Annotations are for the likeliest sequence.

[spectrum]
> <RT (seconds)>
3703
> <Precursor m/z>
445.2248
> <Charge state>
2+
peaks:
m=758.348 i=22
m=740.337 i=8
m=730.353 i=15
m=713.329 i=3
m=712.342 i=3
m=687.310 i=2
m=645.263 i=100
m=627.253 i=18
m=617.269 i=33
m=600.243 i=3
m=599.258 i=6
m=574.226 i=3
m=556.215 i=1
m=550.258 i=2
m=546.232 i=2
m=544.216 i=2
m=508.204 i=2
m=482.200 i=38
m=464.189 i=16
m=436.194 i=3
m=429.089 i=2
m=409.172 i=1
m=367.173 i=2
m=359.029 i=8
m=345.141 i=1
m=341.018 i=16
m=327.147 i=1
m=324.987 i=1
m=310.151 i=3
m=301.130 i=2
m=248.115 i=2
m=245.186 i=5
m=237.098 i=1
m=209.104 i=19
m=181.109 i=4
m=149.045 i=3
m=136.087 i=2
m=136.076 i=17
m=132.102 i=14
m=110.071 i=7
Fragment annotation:
m/z 132.102: y1 +L
m/z 245.186: y2 +L
m/z 209.104: b2 +HA
m/z 310.151: b3 +T
m/z 367.173: b4 +G
m/z 482.200: b5 +D
m/z 645.263: b6 +Y
m/z 758.348: b7 +L
m/z 464.189: b5-H2O
m/z 627.253: b6-H2O
m/z 740.337: b7-H2O
m/z 181.109: a2
m/z 617.269: a6
m/z 730.353: a7
m/z 345.141: ATGD internal
m/z 110.071: imm(H)
m/z 136.076: imm(Y)
Rank 1: HATGDYLL
Estimated confidence: 0.99
Calculated monoisotopic mass: 888.4341 Da; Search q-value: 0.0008; Order taken from the database: H1-A2

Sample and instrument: The sample under study is from Homo sapiens. Digestion: none; peptides measured without protease treatment. What were the spectra measured on? Orbitrap Ascend.